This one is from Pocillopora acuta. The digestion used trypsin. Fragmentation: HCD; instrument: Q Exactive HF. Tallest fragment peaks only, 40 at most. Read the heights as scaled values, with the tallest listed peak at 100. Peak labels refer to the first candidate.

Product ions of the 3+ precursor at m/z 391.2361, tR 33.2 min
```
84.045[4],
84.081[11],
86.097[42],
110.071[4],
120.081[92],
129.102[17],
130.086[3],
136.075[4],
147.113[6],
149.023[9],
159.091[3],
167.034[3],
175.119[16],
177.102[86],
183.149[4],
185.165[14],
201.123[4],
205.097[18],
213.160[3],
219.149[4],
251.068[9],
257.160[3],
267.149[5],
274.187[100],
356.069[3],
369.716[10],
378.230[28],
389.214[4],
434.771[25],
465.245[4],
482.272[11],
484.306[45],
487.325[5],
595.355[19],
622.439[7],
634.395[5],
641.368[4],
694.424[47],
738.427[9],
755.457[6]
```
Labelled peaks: 175.12 y1 | 274.19 y2 | 389.21 y3 | 755.46 y6 | 378.23 y6++ | 434.77 y7++ | 484.31 y8++ | 205.10 b2 | 257.16 y2-NH3 | 641.37 y5-NH3 | 738.43 y6-NH3 | 369.72 y6-NH3++ | 177.10 a2 | 185.17 internal VL-CO | 213.16 internal VL | 482.27 internal PIRD | 86.10 immonium L/I | 120.08 immonium F
Proposed sequence: GFVLPIRDVR (0.99)
Modifications: none
Elemental formula: C54H90N16O13
Theoretical neutral mass: 1170.6873 Da
Mass error: -0.7 ppm
Intensity explained: 74%
Bond coverage: 6 of 9
Protein match: C-1-tetrahydrofolate synthase, cytoplasmic (PMEA_00015799, A0AAU9X235)
Residues: 887-896
Measured neutral mass: 1170.686 Da
Residues the ladder does not order: G1-F2, P5-R7